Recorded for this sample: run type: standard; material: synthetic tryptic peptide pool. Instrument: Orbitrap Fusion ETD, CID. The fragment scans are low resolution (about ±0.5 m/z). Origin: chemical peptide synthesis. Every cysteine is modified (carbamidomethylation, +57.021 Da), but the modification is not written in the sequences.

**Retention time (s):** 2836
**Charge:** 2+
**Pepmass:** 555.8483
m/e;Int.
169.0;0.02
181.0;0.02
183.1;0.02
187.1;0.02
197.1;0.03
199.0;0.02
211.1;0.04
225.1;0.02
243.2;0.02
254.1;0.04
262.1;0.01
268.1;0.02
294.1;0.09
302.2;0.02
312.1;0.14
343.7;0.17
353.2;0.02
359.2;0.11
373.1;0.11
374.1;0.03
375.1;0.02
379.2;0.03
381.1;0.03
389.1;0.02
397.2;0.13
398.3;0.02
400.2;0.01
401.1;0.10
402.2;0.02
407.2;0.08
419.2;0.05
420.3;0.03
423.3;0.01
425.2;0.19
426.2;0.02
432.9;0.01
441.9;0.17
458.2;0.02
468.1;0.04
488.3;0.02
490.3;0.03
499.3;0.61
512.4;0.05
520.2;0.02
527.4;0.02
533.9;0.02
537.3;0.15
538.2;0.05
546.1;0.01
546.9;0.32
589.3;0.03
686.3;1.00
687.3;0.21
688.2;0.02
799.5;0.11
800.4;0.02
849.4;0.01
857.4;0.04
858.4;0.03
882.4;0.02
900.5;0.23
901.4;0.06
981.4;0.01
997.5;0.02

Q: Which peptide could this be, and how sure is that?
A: LPTLPTLLSR, probability 0.99

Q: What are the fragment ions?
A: a2 183.1, b2 211.1, y2 262.1, b3-H2O 294.1, b3 312.1, y6(2+) 343.7, y3 375.1, a4 397.2, b4-H2O 407.2, b4 425.2, b4 13C 426.2, y8-H2O(2+) 441.9, y4 488.3, y9(2+) 499.3, precursor-H2O(2+) 546.9, y5 589.3, y6 686.3, y6 13C 687.3, y7 799.5, y7 13C 800.4, y8 900.5, y8 13C 901.4, y9 997.5

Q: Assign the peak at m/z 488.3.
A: m/z: 488.3 | Ion: y4 | Description: the last 4 residues (LLSR), charge 1+

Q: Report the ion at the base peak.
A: m/z 686.3 is y6: the last 6 residues (PTLLSR), charge 1+.

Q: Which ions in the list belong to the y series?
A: y2, y3, y4, y5, y6, y7, y8 and y9.

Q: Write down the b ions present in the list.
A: b2, b3 and b4.